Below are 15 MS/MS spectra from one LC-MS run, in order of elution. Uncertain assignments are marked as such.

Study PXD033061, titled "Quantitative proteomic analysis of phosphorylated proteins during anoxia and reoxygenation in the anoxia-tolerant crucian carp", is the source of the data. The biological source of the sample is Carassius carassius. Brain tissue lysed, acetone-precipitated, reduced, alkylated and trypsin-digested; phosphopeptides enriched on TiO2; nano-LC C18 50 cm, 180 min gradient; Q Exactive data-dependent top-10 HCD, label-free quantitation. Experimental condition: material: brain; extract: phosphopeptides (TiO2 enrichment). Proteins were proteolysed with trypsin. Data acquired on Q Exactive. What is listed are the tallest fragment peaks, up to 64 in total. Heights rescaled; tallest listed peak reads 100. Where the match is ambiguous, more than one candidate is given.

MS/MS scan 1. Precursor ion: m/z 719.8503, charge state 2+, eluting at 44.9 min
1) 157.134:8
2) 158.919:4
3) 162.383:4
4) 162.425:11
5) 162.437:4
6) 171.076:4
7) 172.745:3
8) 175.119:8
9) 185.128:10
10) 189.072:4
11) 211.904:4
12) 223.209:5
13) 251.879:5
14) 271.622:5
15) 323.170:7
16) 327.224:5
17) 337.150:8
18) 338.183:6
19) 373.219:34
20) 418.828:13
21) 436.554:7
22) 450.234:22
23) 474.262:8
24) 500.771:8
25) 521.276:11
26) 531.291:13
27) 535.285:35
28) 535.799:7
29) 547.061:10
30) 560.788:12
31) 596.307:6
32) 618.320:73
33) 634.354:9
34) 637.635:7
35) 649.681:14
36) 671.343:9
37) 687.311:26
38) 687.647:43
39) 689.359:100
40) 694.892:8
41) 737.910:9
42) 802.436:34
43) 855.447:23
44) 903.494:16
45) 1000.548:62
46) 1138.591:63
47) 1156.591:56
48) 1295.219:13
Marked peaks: a2+ (157.134), y1+ (175.119), b2+ (185.128), y3+ (373.219), y4+ (474.262), y10++ (500.771), y5+ (531.291), y11-H3PO4++ (535.285), y6+ (618.320), y7-H2O+ (671.343), y7+ (689.359), y8+ (802.436), y9+ (903.494), y10+ (1000.548), y12-H3PO4+ (1156.591)
ID: LASS(+79.97)PTLASGTPTR
Assignment confidence: confident
Mods: phosphorylation on S4
Backbone bonds with an ion: 10 of 13
Observed mass: 1437.686 Da
Residues the ladder does not order: L1-A2, S3-S4, P12-T13

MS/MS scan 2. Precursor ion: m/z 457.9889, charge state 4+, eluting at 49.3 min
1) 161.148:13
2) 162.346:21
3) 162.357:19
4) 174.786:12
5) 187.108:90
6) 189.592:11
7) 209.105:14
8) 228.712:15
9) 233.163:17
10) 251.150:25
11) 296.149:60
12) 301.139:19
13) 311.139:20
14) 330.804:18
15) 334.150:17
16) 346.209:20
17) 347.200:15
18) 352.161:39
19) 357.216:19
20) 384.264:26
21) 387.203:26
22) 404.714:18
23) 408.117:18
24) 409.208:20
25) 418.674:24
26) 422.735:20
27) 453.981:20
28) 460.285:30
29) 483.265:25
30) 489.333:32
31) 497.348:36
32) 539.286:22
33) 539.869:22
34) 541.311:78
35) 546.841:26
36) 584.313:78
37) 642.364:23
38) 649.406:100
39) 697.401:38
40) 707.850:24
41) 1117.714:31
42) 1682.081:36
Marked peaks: a2+ (187.108), b3-H2O+ (334.150), y3+ (346.209), b3+ (352.161), y7++ (422.735), y4+ (483.265), y5+ (584.313), y6+ (697.401)
ID: DVHLDKNYFLTHAQK
Assignment confidence: fairly confident
Mods: none
Backbone bonds with an ion: 6 of 14
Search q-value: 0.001
Observed mass: 1827.926 Da
Residues the ladder does not order: D1-H3, L4-Y8, A13-K15

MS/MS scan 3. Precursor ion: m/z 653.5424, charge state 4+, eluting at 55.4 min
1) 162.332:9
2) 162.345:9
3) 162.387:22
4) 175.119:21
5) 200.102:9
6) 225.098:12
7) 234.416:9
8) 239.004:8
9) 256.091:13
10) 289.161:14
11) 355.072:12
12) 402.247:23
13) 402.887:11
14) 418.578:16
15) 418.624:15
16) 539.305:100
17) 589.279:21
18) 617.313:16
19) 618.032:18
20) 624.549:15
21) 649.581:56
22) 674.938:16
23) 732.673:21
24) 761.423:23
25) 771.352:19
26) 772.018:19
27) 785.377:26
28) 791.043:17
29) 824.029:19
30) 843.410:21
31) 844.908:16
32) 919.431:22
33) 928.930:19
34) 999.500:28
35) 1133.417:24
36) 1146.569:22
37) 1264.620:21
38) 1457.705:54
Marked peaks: y1+ (175.119), b3+ (200.102), internal SH (225.098), y2+ (289.161), y3+ (402.247), y4+ (539.305), y10++ (617.313), y19+++ (732.673), y14++ (843.410), y8+ (999.500), y9+ (1146.569), y12+ (1457.705)
ID: AAGTDGGKTS(+79.97)PMSHSFANFQHLNR
Assignment confidence: leaning
Competing matches: AAGTDGGKT(+79.97)SPMSHSFANFQHLNR [doubtful]; AAGT(+79.97)DGGKTSPMSHSFANFQHLNR [doubtful]
The site of the modification is ambiguous.
Observed mass: 2610.140 Da

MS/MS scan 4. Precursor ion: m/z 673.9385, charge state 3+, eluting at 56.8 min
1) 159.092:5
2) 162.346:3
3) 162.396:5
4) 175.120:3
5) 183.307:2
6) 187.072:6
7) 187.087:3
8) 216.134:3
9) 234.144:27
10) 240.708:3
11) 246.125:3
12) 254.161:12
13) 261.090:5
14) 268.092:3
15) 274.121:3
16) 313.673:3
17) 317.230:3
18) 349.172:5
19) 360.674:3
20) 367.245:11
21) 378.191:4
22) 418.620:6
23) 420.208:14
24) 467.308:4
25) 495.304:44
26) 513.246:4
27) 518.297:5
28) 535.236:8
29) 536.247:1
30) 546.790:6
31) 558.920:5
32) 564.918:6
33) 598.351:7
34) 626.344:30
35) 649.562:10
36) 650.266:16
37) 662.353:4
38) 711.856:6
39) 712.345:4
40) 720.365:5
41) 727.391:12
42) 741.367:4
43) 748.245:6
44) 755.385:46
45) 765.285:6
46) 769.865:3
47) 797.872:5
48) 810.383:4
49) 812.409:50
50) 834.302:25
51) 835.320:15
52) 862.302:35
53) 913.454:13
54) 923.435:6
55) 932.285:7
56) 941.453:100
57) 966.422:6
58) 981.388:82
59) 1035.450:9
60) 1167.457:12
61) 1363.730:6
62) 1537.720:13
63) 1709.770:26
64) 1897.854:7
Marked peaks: b3-H2O++ (175.120), internal EG (187.072), y2-H2O+ (216.134), y2+ (234.144), b2+ (254.161), internal ME (261.090), b5++ (313.673), y3+ (349.172), b3+ (367.245), b6++ (378.191), y4+ (420.208), a4+ (467.308), b4+ (495.304), y5+ (535.236), b9-NH3++ (536.247), a5+ (598.351), b5+ (626.344), y6+ (650.266), a6+ (727.391), b6+ (755.385), y7+ (765.285), b7+ (812.409), y8-H3PO4+ (834.302), a8+ (913.454), b8-H2O+ (923.435), y8+ (932.285), b8+ (941.453), y9-H3PO4+ (981.388), y11-H3PO4+ (1167.457)
ID: RPLQMEGEFS(+79.97)DDDADSK
Assignment confidence: confident
Mods: phosphorylation on S10
Backbone bonds with an ion: 14 of 16
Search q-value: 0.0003
Observed mass: 2018.794 Da
Residues the ladder does not order: R1-P2, S16-K17

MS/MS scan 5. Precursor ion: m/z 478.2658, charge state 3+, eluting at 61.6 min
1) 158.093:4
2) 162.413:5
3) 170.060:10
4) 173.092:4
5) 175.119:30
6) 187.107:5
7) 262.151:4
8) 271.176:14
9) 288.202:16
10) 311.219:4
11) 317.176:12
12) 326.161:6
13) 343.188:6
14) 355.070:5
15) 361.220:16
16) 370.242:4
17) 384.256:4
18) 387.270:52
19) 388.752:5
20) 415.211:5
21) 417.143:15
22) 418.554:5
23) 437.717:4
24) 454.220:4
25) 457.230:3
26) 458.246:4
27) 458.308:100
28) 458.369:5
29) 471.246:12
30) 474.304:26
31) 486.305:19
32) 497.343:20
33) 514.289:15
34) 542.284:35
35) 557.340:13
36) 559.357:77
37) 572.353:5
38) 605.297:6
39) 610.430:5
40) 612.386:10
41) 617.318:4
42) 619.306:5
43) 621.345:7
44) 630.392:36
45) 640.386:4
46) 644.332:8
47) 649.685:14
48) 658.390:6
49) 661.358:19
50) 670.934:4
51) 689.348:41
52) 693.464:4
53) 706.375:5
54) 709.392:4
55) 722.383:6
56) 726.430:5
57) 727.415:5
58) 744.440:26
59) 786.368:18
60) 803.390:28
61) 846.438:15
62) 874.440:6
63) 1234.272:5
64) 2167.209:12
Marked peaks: y1-NH3+ (158.093), internal AT (173.092), y1+ (175.119), y2-NH3+ (271.176), y2+ (288.202), b2-NH3+ (326.161), b2+ (343.188), y3-NH3+ (370.242), y3+ (387.270), b7++ (437.717), b3-NH3+ (454.220), y4+ (458.308), b3+ (471.246), a4+ (514.289), b4+ (542.284), y5+ (559.357), y6-H2O+ (612.386), y6+ (630.392), a5+ (661.358), b5+ (689.348), y7-H2O+ (726.430), y7-NH3+ (727.415), y7+ (744.440), b6-NH3+ (786.368), b6+ (803.390), a7+ (846.438), b7+ (874.440)
ID: WRQAFNATAVIR
Assignment confidence: confident
Mods: none
Backbone bonds with an ion: 10 of 11
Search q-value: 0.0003
Observed mass: 1431.776 Da
Residues the ladder does not order: W1-R2

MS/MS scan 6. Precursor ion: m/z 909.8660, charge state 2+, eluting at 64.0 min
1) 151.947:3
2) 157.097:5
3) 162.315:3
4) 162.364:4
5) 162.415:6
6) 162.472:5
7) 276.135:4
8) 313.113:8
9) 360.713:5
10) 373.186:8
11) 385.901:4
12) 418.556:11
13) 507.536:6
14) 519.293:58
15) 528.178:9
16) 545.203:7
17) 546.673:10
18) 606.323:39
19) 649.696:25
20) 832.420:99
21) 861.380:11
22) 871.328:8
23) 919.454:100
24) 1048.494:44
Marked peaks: internal FQ (276.135), internal PFQ (373.186), y4+ (519.293), b5-H3PO4+ (545.203), y5+ (606.323), y7+ (832.420), y8+ (919.454), y9+ (1048.494)
ID: TMS(+79.97)NEQESPESPFQK
Assignment confidence: tentative
Competing matches: T(+79.97)MSNEQESPESPFQK [tentative]
The site of the modification is ambiguous.
Observed mass: 1817.717 Da

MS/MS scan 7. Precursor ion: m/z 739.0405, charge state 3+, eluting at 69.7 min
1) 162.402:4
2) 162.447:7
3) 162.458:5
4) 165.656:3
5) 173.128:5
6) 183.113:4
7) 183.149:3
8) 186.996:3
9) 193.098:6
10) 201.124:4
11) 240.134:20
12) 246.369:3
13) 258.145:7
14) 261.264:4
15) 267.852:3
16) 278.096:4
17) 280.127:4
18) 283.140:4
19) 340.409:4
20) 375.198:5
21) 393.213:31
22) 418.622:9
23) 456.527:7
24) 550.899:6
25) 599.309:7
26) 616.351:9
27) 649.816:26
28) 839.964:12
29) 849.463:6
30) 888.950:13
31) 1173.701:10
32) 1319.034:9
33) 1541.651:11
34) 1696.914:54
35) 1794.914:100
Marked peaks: a2+ (173.128), b2-H2O+ (183.113), b2+ (201.124), b3-H2O+ (240.134), b3+ (258.145), y16-H2O++ (888.950), y16-H3PO4+ (1696.914), y16+ (1794.914)
ID: LSGYPSSPSS(+79.97)PKKEVLMSIK
Assignment confidence: doubtful
Competing matches: LSGYPSS(+79.97)PSSPKKEVLMSIK [doubtful]; LSGYPSSPSSPKKEVLMS(+79.97)IK [doubtful]
The site of the modification is ambiguous.
Observed mass: 2214.100 Da

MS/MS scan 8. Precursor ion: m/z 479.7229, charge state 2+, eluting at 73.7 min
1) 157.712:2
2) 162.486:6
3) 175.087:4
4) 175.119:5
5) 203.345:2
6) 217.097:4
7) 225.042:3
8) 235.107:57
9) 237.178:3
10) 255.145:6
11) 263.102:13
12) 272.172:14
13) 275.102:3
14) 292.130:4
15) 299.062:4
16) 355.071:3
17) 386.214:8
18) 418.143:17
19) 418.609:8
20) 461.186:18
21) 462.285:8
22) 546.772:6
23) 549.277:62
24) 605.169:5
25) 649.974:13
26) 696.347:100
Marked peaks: y1+ (175.119), a2+ (235.107), y2-NH3+ (255.145), b2+ (263.102), y2+ (272.172), y3+ (386.214), y4+ (549.277), y5+ (696.347)
ID: DFFYNPR
Assignment confidence: confident
Mods: none
Backbone bonds with an ion: 5 of 6
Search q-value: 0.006
Observed mass: 957.431 Da
Residues the ladder does not order: D1-F2

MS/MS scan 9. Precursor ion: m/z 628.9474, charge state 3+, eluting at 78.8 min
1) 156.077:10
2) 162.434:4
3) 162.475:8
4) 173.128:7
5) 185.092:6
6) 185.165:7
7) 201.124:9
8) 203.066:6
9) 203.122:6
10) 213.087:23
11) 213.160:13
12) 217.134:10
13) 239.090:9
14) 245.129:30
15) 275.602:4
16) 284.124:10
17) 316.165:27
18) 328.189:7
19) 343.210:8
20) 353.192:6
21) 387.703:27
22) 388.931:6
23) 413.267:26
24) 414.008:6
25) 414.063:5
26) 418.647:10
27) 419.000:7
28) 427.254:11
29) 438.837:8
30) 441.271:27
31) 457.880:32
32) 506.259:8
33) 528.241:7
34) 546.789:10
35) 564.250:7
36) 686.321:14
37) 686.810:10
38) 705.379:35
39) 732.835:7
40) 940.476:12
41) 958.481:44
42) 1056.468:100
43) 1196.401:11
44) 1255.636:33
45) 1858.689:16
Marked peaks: b2+ (203.066), b3-H2O+ (284.124), internal PFA (316.165), y3+ (343.210), y6++ (353.192), y7-H3PO4++ (387.703), y10++ (564.250), y12++ (686.321), y6+ (705.379), y9-H3PO4+ (958.481), y9+ (1056.468)
ID: DSVPDPFAPSS(+79.97)PHQAPR
Assignment confidence: fairly confident
Mods: phosphorylation on S11
Backbone bonds with an ion: 6 of 16
Observed mass: 1883.820 Da
Residues the ladder does not order: D1-S2, V3-D5, P6-F7, P9-S11, P12-Q14, A15-R17

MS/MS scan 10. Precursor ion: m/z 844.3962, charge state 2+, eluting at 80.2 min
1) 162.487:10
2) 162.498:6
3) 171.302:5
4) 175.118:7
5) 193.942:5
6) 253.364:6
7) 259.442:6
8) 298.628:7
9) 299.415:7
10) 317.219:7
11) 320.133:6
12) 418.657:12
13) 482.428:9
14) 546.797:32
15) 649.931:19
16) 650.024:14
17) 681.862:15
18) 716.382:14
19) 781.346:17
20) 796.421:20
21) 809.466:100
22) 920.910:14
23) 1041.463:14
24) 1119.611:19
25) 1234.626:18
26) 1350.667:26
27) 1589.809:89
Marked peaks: y1+ (175.118), y11++ (681.862), y12-H3PO4++ (716.382), b7-H3PO4+ (781.346), y7+ (809.466), y9+ (1119.611), y10+ (1234.626)
ID: SAS(+79.97)KDFYPNPNVLR
Assignment confidence: tentative
Competing matches: S(+79.97)ASKDFYPNPNVLR [tentative]
The site of the modification is ambiguous.
Observed mass: 1686.778 Da

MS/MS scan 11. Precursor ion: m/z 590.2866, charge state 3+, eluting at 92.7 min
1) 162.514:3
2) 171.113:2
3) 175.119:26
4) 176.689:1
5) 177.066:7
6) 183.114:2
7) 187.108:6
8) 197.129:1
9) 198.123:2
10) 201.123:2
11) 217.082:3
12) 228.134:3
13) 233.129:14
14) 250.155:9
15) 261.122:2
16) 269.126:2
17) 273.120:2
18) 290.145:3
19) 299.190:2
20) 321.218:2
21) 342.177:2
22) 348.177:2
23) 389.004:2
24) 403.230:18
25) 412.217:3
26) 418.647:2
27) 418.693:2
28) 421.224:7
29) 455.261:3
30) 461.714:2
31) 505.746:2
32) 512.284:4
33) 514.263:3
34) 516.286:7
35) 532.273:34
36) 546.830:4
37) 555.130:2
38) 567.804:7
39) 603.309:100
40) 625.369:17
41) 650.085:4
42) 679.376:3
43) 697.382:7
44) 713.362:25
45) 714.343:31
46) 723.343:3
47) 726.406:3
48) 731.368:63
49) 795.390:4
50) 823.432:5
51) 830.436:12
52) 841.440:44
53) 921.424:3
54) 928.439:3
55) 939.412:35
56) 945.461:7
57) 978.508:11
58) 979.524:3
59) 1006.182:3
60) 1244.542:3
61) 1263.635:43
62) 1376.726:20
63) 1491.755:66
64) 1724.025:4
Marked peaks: internal LG (171.113), y1+ (175.119), internal TD (217.082), b5-H3PO4++ (228.134), y2-NH3+ (273.120), y2+ (290.145), b4-H3PO4+ (342.177), y3+ (403.230), b9-H3PO4++ (421.224), b5-H3PO4+ (455.261), b6-H3PO4+ (512.284), y4-H2O+ (514.263), y4+ (532.273), y5+ (603.309), b7-H3PO4+ (625.369), y6-H2O+ (713.362), y6-NH3+ (714.343), b7+ (723.343), y6+ (731.368), y7+ (830.436), b9-H3PO4+ (841.440), y8-NH3+ (928.439), b9+ (939.412), y8+ (945.461)
ID: S(+79.97)GSKLGLTDVQAELDR
Assignment confidence: tentative
Competing matches: SGS(+79.97)KLGLTDVQAELDR [tentative]
The site of the modification is ambiguous.
Observed mass: 1767.838 Da

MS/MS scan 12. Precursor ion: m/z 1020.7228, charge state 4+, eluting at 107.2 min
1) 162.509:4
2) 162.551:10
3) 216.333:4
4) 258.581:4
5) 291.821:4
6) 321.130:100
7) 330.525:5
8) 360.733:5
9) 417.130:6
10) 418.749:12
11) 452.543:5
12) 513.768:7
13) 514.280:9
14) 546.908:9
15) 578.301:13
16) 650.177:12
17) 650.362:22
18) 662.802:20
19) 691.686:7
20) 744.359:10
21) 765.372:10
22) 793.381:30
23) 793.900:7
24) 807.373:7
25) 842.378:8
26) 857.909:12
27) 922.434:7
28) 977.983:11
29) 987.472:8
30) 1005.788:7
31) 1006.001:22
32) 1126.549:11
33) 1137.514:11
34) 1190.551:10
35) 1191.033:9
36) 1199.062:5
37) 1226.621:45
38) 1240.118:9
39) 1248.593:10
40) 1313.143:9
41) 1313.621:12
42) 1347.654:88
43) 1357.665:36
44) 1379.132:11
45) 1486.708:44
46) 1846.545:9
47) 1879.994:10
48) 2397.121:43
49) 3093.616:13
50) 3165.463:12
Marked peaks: b10-H3PO4++ (513.768), b11-H3PO4++ (578.301), y5+ (650.362), b12++ (662.802), y6+ (765.372), b15-H3PO4++ (793.381), b15++ (842.378), b16-H3PO4++ (857.909), y17++ (1006.001), y9+ (1137.514), y20-NH3++ (1190.551), y20++ (1199.062), b12-H3PO4+ (1226.621), y21++ (1248.593), y22++ (1313.143), y11+ (1347.654), b13-H3PO4+ (1357.665), b14-H3PO4+ (1486.708), y20+ (2397.121)
ID: AGS(+79.97)LHKHELAEAMEVEQEGLVEHQPLEQDDLNFEK
Assignment confidence: fairly confident
Mods: phosphorylation on S3
Backbone bonds with an ion: 9 of 34
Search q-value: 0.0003
Observed mass: 4078.862 Da
Residues the ladder does not order: A1-A12, E16-E18, G19-Q24, P25-L26, E27-D29, L31-K35

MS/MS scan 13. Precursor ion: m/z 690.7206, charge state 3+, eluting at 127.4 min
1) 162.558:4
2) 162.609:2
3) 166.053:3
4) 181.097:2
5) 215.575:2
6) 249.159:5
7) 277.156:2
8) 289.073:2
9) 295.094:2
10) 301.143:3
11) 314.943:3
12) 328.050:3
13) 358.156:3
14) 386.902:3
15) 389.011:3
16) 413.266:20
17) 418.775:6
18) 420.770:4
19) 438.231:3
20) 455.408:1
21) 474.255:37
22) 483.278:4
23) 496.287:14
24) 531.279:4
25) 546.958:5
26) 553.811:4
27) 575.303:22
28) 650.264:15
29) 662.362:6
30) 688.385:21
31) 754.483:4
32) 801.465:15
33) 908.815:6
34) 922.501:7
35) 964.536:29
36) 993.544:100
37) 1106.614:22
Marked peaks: internal IY-CO (249.159), internal IY (277.156), y4+ (474.255), b4+ (496.287), b10++ (553.811), y5+ (575.303), b6-H2O+ (662.362), y6+ (688.385), y7+ (801.465), b8+ (922.501), y8+ (964.536), b9+ (993.544), b10+ (1106.614)
ID: REPLPSLEAIYLITPTEK
Assignment confidence: fairly confident
Mods: none
Backbone bonds with an ion: 8 of 17
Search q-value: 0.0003
Observed mass: 2069.140 Da
Residues the ladder does not order: R1-L4, P5-E8, P15-K18

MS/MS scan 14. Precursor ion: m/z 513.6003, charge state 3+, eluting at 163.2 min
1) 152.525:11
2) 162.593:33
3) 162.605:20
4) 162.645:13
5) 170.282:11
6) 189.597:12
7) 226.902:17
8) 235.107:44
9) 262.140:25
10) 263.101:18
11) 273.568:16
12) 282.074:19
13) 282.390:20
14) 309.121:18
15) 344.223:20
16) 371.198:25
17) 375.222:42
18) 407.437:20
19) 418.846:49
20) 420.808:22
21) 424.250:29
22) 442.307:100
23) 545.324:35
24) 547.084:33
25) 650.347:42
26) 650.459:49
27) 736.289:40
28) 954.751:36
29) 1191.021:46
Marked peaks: a2+ (235.107), y2+ (262.140), b2+ (263.101), y3+ (375.222), y5+ (545.324), b7-NH3+ (736.289)
ID: DFNVGGYIQAVLDK
Assignment confidence: fairly confident
Mods: none
Backbone bonds with an ion: 4 of 13
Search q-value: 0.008
Observed mass: 1537.779 Da
Residues the ladder does not order: D1-F2, N3-Q9, A10-V11, D13-K14

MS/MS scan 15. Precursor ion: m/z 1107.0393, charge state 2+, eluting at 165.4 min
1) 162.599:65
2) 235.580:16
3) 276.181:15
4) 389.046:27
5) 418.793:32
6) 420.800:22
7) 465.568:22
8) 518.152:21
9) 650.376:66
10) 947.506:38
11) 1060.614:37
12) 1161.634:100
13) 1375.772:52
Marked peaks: y9+ (947.506), y10+ (1060.614), y11+ (1161.634), y13+ (1375.772)
ID: DVS(+79.97)DNNLTLTLTLGDVVSTR
Assignment confidence: tentative
Observed mass: 2212.064 Da